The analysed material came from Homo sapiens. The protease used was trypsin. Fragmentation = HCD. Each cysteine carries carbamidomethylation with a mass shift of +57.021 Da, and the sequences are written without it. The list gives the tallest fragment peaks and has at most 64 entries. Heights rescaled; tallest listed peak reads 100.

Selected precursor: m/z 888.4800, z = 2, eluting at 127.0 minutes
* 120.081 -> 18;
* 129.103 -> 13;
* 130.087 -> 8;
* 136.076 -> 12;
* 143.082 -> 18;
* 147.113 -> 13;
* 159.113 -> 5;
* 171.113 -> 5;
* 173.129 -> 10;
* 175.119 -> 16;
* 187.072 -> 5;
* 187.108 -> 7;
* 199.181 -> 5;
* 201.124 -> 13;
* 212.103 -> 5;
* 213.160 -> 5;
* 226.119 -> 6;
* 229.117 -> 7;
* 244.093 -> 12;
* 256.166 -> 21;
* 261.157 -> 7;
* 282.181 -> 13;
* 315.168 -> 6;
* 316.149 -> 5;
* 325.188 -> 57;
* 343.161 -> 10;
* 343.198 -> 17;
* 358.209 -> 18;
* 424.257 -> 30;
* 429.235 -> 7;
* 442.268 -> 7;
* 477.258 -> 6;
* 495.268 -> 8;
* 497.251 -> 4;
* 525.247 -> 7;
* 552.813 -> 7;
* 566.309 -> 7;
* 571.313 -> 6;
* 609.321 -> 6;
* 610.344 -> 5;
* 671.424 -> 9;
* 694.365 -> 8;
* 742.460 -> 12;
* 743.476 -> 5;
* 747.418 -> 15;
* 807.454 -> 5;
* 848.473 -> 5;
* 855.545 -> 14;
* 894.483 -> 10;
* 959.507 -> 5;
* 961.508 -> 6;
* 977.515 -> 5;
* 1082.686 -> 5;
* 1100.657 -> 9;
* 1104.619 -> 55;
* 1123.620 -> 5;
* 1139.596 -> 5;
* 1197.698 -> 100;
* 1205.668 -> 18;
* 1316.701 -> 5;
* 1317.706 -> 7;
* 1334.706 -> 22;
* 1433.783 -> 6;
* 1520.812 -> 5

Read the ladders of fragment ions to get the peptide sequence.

The precursor at m/z 888.4800 with charge 2+ has a neutral mass of 1774.945 Da.

y ladder, read from the C-terminal end, beginning with water plus a proton (19.018):
y1 147.113: +128.095 = K
y2 261.157: +114.044 = N
y3 358.209: +97.052 = P
y4 495.268: +137.059 = H
y5 566.309: +71.041 = A
y6 694.365: +128.056 = Q
y7 807.454: +113.089 = L/I
y8 894.483: +87.029 = S
y10 1104.619: +210.136 = a gap that could be L/I + P
y11 1205.668: +101.049 = T
y12 1334.706: +129.038 = E
y13 1433.783: +99.077 = V
y14 1520.812: +87.029 = S
Step from the last y ion to MH+: 255.14 = an unread stretch

For the b series, read from the N-terminus and start from a proton (1.007):
b(n) 143.082: +142.075 = perhaps A + A
b(n) 256.166: +113.084 = L/I
b(n) 343.198: +87.032 = S
b(n) 442.268: +99.070 = V
b(n) 571.313: +129.045 = E

What the steps support is [142.075]LSVET[210.136]SLQAHPNK; they leave the rest open. Each L may be isoleucine.

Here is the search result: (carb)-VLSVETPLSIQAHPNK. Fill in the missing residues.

142.075 = (carb)-V (calculated 142.074)
210.136 = PL (calculated 210.137)
Whole peptide: calculated 1774.958 Da, measured 1774.945.

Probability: 0.90
Identified fragments:
- 325.188: b_3-H2O
- 1104.619: y_10
- 424.257: b_4-H2O
- 1334.706: y_12
- 256.166: b_2
- 1205.668: y_11
- 358.209: y_3
- 143.082: b_1
- 343.198: b_3
- 129.103: y_1-H2O
- 201.124: int(LS)
- 147.113: y_1
- 894.483: y_8
- 173.129: int(LS-CO)
- 694.365: y_6
- 130.087: y_1-NH3
- 495.268: y_4
- 187.108: int(SV)
- 442.268: b_4
- 552.813: y_10++
- 1317.706: y_12-H2O M+1
- 429.235: int(LSVE)
- 566.309: y_5
- 229.117: int(VE)
- 261.157: y_2
- 1433.783: y_13
- 477.258: y_4-H2O
- 571.313: b_5
- 316.149: int(SVE)
- 212.103: int(PN)
- 1316.701: y_12-H2O
- 1520.812: y_14
- 807.454: y_7
- 159.113: int(SV-CO)